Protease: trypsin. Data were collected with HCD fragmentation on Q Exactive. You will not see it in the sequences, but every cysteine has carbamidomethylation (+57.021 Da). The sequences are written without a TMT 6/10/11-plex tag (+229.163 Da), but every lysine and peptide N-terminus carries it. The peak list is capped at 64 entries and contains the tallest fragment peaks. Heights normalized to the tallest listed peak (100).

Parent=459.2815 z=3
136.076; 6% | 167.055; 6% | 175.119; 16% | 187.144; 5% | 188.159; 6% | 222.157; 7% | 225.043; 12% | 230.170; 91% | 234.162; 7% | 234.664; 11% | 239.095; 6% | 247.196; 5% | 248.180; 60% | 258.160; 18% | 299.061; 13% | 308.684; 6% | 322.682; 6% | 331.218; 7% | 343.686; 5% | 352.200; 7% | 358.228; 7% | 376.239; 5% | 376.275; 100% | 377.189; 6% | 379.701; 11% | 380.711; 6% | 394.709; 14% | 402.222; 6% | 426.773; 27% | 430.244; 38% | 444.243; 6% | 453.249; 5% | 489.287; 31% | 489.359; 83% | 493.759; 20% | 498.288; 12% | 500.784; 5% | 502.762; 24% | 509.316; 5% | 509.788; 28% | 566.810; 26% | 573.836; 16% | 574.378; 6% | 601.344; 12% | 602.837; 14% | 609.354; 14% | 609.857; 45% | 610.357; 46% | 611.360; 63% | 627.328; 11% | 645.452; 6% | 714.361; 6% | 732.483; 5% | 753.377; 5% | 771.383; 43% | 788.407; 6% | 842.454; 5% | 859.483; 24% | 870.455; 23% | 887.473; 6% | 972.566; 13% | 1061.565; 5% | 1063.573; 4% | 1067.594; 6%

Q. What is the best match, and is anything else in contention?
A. ERESGVLK [0.99]

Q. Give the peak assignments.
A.
m/z 376.275: y1
m/z 489.359: y2
m/z 645.452: y4
m/z 732.483: y5
m/z 509.316: y7^2+
m/z 258.160: b2^2+
m/z 322.682: b3^2+
m/z 788.407: b5
m/z 394.709: b5^2+
m/z 887.473: b6
m/z 444.243: b6^2+
m/z 500.784: b7^2+
m/z 358.228: y5-NH3^2+
m/z 498.288: b2-NH3
m/z 627.328: b3-NH3
m/z 714.361: b4-NH3
m/z 771.383: b5-NH3
m/z 870.455: b6-NH3
m/z 331.218: a1
m/z 859.483: a6
m/z 230.170: cleaved tag

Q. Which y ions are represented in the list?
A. y1, y2, y4, y5 and y7.